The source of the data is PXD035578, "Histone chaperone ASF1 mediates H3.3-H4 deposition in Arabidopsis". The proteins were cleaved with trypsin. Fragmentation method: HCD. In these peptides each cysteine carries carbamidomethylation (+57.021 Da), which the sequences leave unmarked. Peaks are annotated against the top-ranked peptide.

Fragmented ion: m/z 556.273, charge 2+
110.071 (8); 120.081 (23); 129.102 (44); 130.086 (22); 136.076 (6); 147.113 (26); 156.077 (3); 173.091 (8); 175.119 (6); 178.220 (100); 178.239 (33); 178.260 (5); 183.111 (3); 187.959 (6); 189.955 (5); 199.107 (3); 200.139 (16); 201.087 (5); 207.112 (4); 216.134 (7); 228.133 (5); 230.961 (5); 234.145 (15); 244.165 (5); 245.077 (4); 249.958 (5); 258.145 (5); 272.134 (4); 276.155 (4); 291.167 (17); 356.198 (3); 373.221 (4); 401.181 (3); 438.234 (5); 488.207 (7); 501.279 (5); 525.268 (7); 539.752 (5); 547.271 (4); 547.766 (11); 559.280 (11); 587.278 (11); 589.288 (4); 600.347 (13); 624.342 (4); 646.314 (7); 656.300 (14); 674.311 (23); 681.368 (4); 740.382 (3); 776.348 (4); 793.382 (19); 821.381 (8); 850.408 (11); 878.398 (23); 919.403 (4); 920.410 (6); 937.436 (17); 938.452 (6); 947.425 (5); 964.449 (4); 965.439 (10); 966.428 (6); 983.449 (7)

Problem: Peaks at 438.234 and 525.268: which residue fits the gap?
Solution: A residue mass of 87.032, that of serine (S), matches the observed gap of 87.034.

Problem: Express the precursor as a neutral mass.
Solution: 1110.531 Da, obtained as 2 × (m/z − 1.00728).

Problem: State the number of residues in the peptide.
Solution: 10 residues long.

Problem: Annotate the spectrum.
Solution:
- 120.08: Imm-F
- 129.10: y1-H2O
- 130.09: y1-NH3
- 147.11: y1
- 216.13: y2-H2O
- 234.15: y2
- 272.13: b2
- 291.17: y3
- 401.18: b3
- 438.23: y4
- 488.21: b4
- 525.27: y5
- 547.27: precursor-H2O++
- 547.77: precursor-NH3++
- 559.28: a5
- 587.28: b5
- 624.34: y6
- 646.31: a6
- 656.30: b6-H2O
- 674.31: b6
- 793.38: a7
- 821.38: b7
- 850.41: a8
- 878.40: b8
- 937.44: y9-H2O
- 947.43: b9-H2O
- 965.44: b9

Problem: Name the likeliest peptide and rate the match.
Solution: RDESVSFGSK
Match probability: 99%
Not ruled out: none found